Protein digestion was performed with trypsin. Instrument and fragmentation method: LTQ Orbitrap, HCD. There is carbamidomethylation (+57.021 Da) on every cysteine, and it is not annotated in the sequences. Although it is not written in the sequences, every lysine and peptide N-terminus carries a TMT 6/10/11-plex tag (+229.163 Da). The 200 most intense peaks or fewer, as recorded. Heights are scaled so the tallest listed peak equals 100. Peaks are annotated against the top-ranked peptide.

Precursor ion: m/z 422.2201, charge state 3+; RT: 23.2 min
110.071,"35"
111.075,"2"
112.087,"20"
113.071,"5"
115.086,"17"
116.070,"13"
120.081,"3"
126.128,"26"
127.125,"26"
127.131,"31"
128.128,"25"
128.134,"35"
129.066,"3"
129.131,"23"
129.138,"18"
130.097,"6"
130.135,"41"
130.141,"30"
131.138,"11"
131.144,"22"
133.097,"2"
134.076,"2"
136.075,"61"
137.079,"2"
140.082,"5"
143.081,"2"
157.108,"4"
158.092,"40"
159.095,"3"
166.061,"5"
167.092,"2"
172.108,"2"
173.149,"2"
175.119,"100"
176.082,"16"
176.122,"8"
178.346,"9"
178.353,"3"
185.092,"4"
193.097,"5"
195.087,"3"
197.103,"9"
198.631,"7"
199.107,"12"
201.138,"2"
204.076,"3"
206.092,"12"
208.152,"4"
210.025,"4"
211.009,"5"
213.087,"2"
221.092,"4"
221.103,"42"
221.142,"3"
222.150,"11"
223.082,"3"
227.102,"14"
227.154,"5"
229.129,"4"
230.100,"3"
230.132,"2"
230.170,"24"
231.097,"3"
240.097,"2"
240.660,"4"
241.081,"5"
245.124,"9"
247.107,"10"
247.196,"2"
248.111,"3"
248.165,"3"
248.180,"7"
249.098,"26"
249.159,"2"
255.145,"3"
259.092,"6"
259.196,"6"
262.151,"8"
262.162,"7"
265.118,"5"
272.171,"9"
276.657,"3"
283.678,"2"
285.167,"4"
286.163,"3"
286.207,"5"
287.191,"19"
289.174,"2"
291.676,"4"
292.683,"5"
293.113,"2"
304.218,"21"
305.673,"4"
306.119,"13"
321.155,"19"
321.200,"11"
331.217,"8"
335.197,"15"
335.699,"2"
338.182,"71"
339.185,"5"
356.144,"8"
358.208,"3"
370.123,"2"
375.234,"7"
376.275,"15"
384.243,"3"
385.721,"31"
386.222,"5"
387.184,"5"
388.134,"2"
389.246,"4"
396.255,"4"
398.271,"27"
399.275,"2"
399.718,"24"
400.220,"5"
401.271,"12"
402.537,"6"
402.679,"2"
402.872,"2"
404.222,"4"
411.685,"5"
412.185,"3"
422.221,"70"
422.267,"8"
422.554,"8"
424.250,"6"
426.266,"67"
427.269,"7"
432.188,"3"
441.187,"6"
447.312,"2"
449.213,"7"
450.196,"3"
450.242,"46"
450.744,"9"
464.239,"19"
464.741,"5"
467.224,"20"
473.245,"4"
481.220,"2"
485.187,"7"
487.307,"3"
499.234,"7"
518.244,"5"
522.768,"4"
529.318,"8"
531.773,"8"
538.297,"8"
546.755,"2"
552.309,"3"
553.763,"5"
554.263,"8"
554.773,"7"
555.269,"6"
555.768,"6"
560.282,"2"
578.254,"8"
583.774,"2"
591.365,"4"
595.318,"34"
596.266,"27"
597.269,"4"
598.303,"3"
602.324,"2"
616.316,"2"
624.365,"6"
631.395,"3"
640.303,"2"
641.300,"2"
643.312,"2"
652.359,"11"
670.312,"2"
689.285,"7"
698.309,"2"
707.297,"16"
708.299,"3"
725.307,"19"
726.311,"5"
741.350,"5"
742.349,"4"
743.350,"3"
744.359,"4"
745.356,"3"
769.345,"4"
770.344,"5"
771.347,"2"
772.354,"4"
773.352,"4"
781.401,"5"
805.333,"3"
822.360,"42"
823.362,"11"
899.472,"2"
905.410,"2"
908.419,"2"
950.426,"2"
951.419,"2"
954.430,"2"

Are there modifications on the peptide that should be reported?
No, nothing to report.

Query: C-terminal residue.
That is arginine (R).

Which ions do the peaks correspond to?
| m/z | ion |
|---|---|
| 175.12 | y1 +R |
| 338.18 | y2 +Y |
| 467.22 | y3 +E |
| 596.27 | y4 +E |
| 725.31 | y5 +E |
| 822.36 | y6 +P |
| 411.69 | y6++ |
| 287.19 | b1 +G |
| 222.15 | b2++ +R |
| 335.20 | b4++ +PE |
| 399.72 | b5++ +E |
| 464.24 | b6++ +E |
| 157.11 | y1-H2O |
| 158.09 | y1-NH3 |
| 321.16 | y2-NH3 |
| 449.21 | y3-H2O |
| 450.20 | y3-NH3 |
| 578.25 | y4-H2O |
| 707.30 | y5-H2O |
| 805.33 | y6-NH3 |
| 402.68 | y6-H2O++ |
| 481.22 | y7-NH3++ |
| 426.27 | b2-NH3 |
| 262.16 | b3-NH3++ |
| 652.36 | b4-NH3 |
| 781.40 | b5-NH3 |
| 259.20 | a1 |
| 422.22 | precursor+++ |
| 199.11 | PE-CO internal |
| 227.10 | PE internal |
| 231.10 | EE-CO internal |
| 241.08 | EE-H2O internal |
| 259.09 | EE internal |
| 265.12 | EY-CO internal |
| 293.11 | EY internal |
| 356.14 | PEE internal |
| 370.12 | EEE-H2O internal |
| 388.13 | EEE internal |
| 485.19 | PEEE internal |
| 112.09 | imm R-NH3 |
| 136.08 | imm Y |
| 230.17 | tag ion |
| 126.13 | tag reporter |
| 127.13 | tag reporter |
| 127.13 | tag reporter |
| 128.13 | tag reporter |
| 128.13 | tag reporter |
| 129.13 | tag reporter |
| 129.14 | tag reporter |
| 130.14 | tag reporter |
| 130.14 | tag reporter |
| 131.14 | tag reporter |
| 131.14 | tag reporter |
| 137.08 | imm Y isotope |
| 159.10 | y1-NH3 isotope |
| 176.12 | y1 isotope |
| 335.70 | b4++ isotope |
| 339.19 | y2 isotope |
| 400.22 | b5++ isotope |
| 412.19 | y6++ isotope |
| 422.55 | precursor+++ isotope |
| 427.27 | b2-NH3 isotope |
| 464.74 | b6++ isotope |
| 597.27 | y4 isotope |
| 708.30 | y5-H2O isotope |
| 726.31 | y5 isotope |
| 823.36 | y6 isotope |

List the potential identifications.
GRPEEEYR
Probability: 99%

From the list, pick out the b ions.
b1, b2, b4, b5 and b6.

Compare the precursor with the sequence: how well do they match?
The m/z calculates to 422.2210, so the error is -2.0 ppm.

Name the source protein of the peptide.
ATP-binding cassette sub-family F member 3 (ABCF3, Q9NUQ8, Homo sapiens), residues 584 to 591.